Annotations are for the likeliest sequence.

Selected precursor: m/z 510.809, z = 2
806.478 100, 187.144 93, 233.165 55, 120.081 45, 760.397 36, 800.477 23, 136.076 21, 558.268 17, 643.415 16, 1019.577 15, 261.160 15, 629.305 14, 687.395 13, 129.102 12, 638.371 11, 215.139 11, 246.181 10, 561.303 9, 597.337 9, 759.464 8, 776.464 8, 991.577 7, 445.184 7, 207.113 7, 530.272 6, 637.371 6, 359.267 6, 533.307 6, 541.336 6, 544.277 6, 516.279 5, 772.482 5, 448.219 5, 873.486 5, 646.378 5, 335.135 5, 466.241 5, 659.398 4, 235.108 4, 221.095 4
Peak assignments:
806.478 y7
187.144 a2
136.076 imm(Y)
643.415 y6
215.139 b2
246.181 y2
359.267 y3
448.219 int. LYGN
335.135 int. YGN
Peptide: TLYGNLLKV
Confidence: 99%
PTMs: none; Molecular formula: C48H81N11O13; Intensity explained: 42%; Backbone bonds with an ion: 4 of 8; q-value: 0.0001; Measured neutral mass: 1019.603 Da; Residues whose order the peaks leave open: T1-L2, G4-L6, K8-V9

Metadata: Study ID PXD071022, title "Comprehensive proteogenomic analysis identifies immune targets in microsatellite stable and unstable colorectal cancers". The sample material stems from Homo sapiens. Sample conditions: material: primary tumor tissue (colon); clinical group: colorectal adenocarcinoma; extract: HLA class I peptides (W6/32 immunoprecipitation). No protease was used to prepare these peptides. The spectra were recorded on Orbitrap Ascend.